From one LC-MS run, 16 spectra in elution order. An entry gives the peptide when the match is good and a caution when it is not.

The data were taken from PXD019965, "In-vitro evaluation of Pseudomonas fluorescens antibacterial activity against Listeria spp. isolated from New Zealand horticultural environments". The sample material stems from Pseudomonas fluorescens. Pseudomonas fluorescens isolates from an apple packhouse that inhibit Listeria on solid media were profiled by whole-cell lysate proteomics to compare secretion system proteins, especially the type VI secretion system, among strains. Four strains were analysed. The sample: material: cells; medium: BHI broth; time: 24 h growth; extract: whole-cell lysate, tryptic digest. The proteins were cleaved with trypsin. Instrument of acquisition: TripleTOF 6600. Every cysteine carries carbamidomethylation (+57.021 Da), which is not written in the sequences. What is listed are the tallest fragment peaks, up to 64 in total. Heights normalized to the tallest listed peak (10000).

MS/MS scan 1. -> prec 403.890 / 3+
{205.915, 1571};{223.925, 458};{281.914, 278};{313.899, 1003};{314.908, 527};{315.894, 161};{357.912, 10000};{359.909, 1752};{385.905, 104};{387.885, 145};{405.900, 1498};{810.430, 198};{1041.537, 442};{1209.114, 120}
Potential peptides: no peptide assigned

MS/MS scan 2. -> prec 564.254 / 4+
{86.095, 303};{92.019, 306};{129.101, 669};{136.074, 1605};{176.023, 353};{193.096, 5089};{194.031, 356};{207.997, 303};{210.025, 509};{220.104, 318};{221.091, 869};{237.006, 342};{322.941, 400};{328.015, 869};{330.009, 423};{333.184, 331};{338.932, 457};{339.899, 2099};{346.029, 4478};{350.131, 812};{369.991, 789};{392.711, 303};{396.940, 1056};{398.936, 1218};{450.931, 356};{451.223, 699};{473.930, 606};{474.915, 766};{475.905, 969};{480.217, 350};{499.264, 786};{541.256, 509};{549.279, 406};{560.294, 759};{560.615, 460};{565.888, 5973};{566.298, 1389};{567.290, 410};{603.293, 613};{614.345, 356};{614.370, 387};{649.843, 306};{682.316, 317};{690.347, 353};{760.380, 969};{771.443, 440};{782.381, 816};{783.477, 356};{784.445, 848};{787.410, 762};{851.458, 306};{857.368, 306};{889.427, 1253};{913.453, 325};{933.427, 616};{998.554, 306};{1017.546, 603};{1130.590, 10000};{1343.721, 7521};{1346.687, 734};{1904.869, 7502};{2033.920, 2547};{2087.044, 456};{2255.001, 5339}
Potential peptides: none found

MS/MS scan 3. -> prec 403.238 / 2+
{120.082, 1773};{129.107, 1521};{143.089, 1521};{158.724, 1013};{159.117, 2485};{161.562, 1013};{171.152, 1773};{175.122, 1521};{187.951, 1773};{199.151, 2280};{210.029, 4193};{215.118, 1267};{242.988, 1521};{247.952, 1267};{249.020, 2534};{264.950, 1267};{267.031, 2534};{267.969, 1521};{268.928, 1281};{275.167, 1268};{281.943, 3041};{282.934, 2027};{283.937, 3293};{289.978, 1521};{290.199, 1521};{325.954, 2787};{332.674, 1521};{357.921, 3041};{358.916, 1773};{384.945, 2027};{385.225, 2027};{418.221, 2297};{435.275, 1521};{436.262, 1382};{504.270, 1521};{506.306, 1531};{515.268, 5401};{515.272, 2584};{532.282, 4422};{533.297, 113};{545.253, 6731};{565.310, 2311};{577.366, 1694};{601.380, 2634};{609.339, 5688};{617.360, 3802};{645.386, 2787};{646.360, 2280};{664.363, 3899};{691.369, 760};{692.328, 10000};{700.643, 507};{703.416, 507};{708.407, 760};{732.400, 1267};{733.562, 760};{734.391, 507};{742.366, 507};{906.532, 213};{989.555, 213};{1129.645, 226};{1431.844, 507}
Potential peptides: none found

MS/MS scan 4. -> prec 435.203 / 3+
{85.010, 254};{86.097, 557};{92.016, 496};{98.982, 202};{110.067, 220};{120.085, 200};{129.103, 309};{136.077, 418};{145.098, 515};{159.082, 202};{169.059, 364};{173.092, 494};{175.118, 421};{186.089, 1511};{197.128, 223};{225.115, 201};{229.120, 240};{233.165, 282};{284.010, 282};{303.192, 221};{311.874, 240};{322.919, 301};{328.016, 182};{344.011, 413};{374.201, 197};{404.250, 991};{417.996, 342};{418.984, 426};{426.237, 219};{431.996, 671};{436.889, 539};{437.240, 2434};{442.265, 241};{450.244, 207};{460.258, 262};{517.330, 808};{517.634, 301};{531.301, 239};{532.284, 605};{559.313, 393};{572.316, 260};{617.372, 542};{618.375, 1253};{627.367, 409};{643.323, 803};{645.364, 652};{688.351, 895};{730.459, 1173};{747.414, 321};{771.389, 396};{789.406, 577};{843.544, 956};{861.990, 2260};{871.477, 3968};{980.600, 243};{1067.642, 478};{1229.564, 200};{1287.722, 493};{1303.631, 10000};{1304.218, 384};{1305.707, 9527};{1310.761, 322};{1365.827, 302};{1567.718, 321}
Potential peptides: none found

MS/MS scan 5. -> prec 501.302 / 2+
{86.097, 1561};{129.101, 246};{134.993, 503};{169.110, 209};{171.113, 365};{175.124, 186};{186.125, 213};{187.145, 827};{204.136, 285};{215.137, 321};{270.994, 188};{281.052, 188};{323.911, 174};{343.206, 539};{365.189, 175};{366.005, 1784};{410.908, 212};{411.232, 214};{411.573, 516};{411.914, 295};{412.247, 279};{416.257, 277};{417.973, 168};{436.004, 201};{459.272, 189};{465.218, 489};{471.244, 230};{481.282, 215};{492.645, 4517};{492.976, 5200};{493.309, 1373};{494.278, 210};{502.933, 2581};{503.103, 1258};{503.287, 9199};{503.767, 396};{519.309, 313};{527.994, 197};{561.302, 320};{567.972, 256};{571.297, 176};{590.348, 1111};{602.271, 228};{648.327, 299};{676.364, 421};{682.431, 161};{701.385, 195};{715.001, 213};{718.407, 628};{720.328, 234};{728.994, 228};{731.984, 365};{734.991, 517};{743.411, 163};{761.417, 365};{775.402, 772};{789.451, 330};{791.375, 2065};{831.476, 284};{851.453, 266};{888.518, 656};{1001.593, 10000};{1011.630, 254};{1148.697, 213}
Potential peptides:
- LGLQASLTAK [80%]
Ion assignments: L/I immonium = 86.097, y1-H2O+ = 129.101, b2+ = 171.113, y8++ = 416.257, y5+ = 519.309, y6+ = 590.348, y7-NH3+ = 701.385, y7+ = 718.407, y9+ = 888.518, prec+ = 1001.593

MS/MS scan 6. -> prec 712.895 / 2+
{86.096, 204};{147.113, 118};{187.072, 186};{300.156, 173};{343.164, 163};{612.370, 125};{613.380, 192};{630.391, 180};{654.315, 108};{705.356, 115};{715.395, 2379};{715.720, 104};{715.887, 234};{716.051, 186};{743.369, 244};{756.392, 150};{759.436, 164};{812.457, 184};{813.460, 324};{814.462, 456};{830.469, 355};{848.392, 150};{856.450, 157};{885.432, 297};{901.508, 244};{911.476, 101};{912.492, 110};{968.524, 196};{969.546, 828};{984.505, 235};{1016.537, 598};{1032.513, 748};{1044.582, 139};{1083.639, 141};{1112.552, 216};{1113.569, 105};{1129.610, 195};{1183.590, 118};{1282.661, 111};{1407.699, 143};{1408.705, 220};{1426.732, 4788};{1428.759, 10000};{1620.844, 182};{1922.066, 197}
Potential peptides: unidentified

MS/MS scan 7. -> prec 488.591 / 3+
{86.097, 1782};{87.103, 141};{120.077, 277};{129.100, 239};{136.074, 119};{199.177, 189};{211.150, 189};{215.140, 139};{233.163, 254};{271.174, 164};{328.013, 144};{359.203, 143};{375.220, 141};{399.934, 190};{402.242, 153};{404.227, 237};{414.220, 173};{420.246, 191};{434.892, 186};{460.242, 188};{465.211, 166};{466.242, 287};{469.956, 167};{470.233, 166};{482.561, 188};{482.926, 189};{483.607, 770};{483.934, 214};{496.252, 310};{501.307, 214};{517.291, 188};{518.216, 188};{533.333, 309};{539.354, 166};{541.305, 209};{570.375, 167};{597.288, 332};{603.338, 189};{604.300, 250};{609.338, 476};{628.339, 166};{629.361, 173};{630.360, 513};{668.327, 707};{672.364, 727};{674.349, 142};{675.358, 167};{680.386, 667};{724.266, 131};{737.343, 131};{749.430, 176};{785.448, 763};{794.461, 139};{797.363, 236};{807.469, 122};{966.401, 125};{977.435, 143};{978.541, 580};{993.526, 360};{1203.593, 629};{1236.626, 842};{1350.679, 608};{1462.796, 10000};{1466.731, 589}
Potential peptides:
- NLQNEALKSQYR [60%]
Ion assignments: L/I immonium = 86.097, Y immonium = 136.074, y3+ = 466.242, b4+ = 470.233, y11++ = 675.358, y10+ = 1236.626

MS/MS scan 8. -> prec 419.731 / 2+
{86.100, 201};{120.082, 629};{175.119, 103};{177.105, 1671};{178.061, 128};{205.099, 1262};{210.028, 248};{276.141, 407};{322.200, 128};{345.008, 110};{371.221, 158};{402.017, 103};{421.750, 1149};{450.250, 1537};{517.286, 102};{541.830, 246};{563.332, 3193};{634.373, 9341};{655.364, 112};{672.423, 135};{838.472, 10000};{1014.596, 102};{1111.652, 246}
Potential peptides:
- GFALQFR [90%]
Ion assignments: L/I immonium = 86.100, F immonium = 120.082, y1+ = 175.119, a2+ = 177.105, b2+ = 205.099, b3+ = 276.141, y3+ = 450.250, b5+ = 517.286, y4+ = 563.332, y5+ = 634.373

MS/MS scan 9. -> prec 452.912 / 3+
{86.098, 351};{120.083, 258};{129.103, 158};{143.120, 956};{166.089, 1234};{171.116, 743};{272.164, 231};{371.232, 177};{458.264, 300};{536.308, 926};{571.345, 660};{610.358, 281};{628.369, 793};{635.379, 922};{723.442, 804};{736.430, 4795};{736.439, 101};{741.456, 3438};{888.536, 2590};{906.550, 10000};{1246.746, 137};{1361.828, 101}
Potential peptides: none found

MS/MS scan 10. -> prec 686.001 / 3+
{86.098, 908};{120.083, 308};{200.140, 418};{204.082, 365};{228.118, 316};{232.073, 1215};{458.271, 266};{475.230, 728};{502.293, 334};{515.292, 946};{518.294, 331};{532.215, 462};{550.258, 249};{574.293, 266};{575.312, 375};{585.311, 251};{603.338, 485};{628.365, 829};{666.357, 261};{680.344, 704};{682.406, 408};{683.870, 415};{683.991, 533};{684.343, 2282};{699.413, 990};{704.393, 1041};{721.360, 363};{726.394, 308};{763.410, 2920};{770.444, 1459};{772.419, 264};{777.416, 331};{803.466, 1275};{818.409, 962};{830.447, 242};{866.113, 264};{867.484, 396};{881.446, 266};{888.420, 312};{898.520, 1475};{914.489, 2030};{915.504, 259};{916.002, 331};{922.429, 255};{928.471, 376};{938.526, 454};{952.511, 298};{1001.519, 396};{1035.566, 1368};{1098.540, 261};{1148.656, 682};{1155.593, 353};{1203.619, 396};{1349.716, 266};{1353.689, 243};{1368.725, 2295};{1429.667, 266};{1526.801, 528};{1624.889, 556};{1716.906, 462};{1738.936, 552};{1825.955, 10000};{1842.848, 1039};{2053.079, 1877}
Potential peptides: no confident match
Part of the spectrum fits: NLLGSLQKGDEVVTTGGIAGK, charge 3, m/z 686.38; its peaks: y8+ = 704.393, y9+ = 803.466, b11+ = 1155.593, y13+ = 1203.619, y18+ = 1716.906

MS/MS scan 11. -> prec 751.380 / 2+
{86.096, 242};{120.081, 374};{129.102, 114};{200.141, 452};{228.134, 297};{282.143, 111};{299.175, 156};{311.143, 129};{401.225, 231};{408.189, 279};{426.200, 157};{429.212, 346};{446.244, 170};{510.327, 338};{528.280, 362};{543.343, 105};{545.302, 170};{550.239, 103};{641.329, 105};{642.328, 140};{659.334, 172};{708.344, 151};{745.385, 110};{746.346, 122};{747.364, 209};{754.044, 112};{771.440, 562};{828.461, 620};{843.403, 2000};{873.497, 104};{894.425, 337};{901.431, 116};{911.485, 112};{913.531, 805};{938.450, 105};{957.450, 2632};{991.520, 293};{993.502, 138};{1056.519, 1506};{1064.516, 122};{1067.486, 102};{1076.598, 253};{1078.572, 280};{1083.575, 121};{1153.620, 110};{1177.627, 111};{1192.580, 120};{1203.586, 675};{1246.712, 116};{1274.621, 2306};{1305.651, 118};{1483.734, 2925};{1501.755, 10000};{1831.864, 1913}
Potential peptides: no reliable match

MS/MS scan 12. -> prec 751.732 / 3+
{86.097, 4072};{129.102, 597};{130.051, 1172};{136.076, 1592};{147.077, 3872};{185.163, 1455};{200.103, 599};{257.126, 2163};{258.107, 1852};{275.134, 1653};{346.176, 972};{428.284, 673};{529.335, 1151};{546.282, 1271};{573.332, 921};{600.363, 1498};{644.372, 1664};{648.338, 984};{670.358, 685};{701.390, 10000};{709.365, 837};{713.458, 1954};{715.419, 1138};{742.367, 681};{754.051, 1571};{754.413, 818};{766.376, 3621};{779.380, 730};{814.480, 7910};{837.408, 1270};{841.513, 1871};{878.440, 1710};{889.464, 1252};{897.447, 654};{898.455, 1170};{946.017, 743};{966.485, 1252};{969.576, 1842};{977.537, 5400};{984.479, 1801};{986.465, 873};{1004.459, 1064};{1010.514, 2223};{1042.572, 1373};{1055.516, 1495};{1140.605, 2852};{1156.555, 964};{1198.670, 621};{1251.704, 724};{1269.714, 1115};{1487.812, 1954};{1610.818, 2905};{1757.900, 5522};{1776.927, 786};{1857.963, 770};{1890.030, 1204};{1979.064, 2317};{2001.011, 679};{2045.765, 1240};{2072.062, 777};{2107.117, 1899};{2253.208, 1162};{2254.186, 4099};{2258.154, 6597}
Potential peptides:
- MVGKDTFVPSYDVVAALNAQK [75%]
Ion assignments: L/I immonium = 86.097, y1-H2O+ = 129.102, Y immonium = 136.076, b4-NH3++ = 200.103, b5-H2O++ = 257.126, y5+ = 573.332, y6+ = 644.372, y7+ = 715.419, b7+ = 779.380, y8+ = 814.480, b8+ = 878.440, b17++ = 897.447

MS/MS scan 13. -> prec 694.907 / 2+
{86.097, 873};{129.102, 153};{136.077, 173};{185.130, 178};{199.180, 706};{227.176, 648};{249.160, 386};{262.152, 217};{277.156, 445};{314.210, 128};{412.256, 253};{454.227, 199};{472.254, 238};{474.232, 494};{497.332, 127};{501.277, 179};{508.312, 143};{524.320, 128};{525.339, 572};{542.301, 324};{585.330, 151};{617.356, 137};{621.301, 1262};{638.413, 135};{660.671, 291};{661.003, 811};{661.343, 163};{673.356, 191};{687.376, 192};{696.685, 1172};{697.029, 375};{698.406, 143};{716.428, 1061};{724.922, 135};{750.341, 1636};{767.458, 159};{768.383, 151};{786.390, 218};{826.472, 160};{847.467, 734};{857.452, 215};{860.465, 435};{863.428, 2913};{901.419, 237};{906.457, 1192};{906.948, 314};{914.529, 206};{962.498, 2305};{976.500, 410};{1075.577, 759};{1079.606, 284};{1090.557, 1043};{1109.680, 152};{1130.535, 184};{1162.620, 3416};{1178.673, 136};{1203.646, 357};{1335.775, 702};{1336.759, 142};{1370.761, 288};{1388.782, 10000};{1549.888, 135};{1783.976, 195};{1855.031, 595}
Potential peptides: no peptide assigned
Part of the spectrum fits: AILNILEFPDSR, charge 2, m/z 694.38; its peaks: b2+ = 185.130, y2+ = 262.152, b4+ = 412.256, y4+ = 474.232, b5+ = 525.339, y5+ = 621.301, y6+ = 750.341, y7+ = 863.428, b8+ = 914.529, y9+ = 1090.557

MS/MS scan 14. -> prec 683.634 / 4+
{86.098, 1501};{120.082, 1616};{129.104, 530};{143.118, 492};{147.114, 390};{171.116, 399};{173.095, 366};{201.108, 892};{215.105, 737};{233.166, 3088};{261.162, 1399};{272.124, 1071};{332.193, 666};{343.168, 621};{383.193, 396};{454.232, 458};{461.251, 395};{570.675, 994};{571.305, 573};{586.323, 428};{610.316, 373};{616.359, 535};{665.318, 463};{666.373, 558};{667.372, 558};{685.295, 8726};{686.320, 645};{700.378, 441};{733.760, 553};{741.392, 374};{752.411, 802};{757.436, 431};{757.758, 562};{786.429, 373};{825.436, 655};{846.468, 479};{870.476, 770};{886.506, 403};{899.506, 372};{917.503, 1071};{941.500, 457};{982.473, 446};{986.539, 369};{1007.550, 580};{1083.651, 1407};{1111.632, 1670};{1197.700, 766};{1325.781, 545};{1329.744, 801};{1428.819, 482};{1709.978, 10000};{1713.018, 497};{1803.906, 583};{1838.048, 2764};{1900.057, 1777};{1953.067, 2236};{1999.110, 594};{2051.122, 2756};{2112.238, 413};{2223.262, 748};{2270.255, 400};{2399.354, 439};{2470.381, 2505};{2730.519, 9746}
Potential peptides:
- FLAEASLVEQAFVKNPEIKVGELAK picked at isotope +1 [90%]
Ion assignments: L/I immonium = 86.098, F immonium = 120.082, y1-H2O+ = 129.104, y1+ = 147.114, a2+ = 233.166, b2+ = 261.162, AEA internal = 272.124, b3+ = 332.193, NPEI internal = 454.232, b4+ = 461.251, y6+ = 616.359, y20+++ = 733.760, y21+++ = 757.436, b21+++ = 757.758, y10+ = 1083.651, y11+ = 1197.700, y12+ = 1325.781, y17+ = 1900.057, y18+ = 1999.110, y19+ = 2112.238, y21+ = 2270.255, y22+ = 2399.354, y23+ = 2470.381, prec+ = 2730.519

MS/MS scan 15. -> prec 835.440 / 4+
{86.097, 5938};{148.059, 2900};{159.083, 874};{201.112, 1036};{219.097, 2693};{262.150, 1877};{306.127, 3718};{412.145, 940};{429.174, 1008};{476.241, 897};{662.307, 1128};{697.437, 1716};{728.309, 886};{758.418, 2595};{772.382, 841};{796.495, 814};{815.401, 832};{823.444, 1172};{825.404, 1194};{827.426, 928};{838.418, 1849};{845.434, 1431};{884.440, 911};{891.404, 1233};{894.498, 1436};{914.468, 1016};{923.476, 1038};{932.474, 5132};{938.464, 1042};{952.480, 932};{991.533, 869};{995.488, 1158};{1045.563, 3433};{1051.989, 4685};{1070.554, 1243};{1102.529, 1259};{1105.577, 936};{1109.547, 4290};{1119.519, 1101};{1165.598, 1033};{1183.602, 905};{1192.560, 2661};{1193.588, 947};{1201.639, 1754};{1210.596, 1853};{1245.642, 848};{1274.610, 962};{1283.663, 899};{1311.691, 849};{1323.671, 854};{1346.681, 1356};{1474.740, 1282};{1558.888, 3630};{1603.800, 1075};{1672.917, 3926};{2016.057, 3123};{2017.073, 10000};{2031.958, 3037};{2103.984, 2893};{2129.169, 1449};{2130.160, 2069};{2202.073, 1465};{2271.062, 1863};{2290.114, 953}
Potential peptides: unassigned

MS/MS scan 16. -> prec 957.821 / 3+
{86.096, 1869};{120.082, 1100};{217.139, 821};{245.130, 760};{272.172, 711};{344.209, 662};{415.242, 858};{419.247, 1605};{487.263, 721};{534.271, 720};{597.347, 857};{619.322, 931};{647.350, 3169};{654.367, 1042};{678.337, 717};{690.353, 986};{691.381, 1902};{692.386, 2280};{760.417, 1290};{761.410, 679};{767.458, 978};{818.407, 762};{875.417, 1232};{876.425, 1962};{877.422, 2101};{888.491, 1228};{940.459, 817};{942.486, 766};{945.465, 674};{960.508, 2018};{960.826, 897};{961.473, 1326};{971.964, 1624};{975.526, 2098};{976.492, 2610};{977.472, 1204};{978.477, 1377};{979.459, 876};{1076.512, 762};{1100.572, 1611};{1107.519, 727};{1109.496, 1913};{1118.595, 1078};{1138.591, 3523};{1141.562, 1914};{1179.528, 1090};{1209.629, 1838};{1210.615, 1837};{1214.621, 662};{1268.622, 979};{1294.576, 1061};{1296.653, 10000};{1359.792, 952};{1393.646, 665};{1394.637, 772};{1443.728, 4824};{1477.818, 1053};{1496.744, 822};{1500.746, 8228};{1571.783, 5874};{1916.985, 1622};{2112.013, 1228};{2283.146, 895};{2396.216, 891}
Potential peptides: not identified